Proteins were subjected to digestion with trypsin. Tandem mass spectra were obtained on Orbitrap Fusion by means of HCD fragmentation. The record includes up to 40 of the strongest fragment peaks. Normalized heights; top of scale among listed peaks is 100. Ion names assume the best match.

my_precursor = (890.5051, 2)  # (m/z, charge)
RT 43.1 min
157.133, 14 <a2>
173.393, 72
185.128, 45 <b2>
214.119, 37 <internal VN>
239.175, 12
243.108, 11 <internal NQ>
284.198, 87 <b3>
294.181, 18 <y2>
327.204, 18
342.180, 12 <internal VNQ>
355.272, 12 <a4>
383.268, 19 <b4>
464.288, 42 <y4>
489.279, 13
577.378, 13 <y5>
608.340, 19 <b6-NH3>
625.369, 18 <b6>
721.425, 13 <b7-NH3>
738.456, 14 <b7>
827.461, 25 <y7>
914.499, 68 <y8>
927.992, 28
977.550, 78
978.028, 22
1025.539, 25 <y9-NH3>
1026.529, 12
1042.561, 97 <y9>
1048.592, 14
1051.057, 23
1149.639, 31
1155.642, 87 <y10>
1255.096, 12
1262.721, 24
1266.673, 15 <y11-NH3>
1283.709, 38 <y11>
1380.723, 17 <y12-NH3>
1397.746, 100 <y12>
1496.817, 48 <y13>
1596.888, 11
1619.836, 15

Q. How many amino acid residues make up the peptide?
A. A total of 16 residues.

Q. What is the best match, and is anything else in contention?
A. ALVVNQLQSSYLGLFK, 99%

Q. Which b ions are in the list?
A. b2, b3, b4, b6 and b7.